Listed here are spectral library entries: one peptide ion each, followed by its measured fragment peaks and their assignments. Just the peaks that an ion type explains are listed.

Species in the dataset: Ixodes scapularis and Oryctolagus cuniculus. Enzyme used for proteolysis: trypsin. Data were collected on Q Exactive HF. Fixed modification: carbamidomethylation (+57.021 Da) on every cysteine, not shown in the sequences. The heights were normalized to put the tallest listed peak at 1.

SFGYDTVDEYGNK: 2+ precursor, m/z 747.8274
120.082 : 0.34 [imm(F)], 129.103 : 0.19 [y(1)-H2O], 130.088 : 0.05 [y(1)-NH3], 136.077 : 0.27 [imm(Y)], 147.114 : 0.10 [y(1)],
183.113 : 0.02 [int(TV-H2O)], 193.099 : 0.18 [int(GY-CO)], 201.124 : 0.02 [int(TV)], 207.114 : 1.00 [a(2)], 217.083 : 0.02 [int(DT)],
221.092 : 0.06 [int(GY)], 235.109 : 0.28 [b(2)], 244.131 : 0.02 [y(2)-NH3], 261.158 : 0.03 [y(2)], 292.132 : 0.23 [b(3)],
318.178 : 0.09 [y(3)], 336.122 : 0.03 [int(GYD)], 481.245 : 0.11 [y(4)], 610.289 : 0.07 [y(5)], 725.315 : 0.13 [y(6)],
824.384 : 0.08 [y(7)], 925.433 : 0.10 [y(8)], 1040.461 : 0.13 [y(9)], 1260.553 : 0.10 [y(11)]
Assignment confidence: 0.99

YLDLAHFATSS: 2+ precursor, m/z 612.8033
86.097 : 0.27 [imm(L/I)], 106.051 : 0.12 [y(1)], 110.072 : 0.09 [imm(H)], 120.082 : 0.12 [imm(F)], 136.077 : 1.00 [imm(Y)],
161.093 : 0.04 [int(TS-CO)], 171.078 : 0.02 [int(TS-H2O)], 175.073 : 0.10 [y(2)-H2O], 189.088 : 0.07 [int(TS)], 193.083 : 0.17 [y(2)],
201.124 : 0.02 [int(LD-CO)], 209.106 : 0.02 [int(AH)], 229.120 : 0.02 [int(LD)], 249.161 : 0.76 [a(2)], 257.142 : 0.02 [int(HF-CO)],
277.156 : 0.12 [b(2)], 285.136 : 0.04 [int(HF)], 294.132 : 0.02 [y(3)], 325.153 : 0.07 [y(6)++], 356.172 : 0.03 [int(AHF)],
392.184 : 0.11 [b(3)], 437.217 : 0.06 [int(DLAH)], 720.339 : 0.02 [y(7)], 931.471 : 0.03 [b(8)], 948.448 : 0.03 [y(9)]
Assignment confidence: 0.99

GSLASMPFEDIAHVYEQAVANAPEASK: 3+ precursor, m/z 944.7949
201.125 : 0.10 [int(SL)], 227.104 : 0.11 [int(PE)], 240.136 : 0.62 [b(3)-H2O], 254.151 : 0.11 [int(SLA-H2O)], 258.146 : 0.21 [b(3)],
272.162 : 0.09 [int(SLA)], 298.141 : 0.14 [int(APE)], 305.185 : 0.18 [y(3)], 329.183 : 0.13 [b(4)], 374.173 : 0.12 [int(PFE)],
398.206 : 0.13 [b(5)-H2O], 416.215 : 0.13 [b(5)], 489.202 : 0.26 [int(PFED)], 529.248 : 0.41 [b(6)-H2O], 531.282 : 1.00 [y(5)],
547.260 : 0.09 [b(6)], 602.317 : 0.37 [y(6)], 673.326 : 0.09 [int(PFEDIA)], 716.363 : 0.42 [y(7)], 787.400 : 0.76 [y(8)],
886.469 : 0.44 [y(9)], 957.508 : 0.25 [y(10)], 1068.548 : 0.10 [y(11)-NH3], 1135.058 : 0.10 [y(21)-NH3++], 1143.564 : 0.93 [y(21)++],
1201.574 : 0.15 [b(12)-H2O], 1209.092 : 0.13 [y(22)++], 1252.606 : 0.24 [y(23)++], 1377.674 : 0.42 [y(13)], 1476.736 : 0.20 [y(14)],
1613.804 : 0.18 [y(15)]
Assignment confidence: 0.99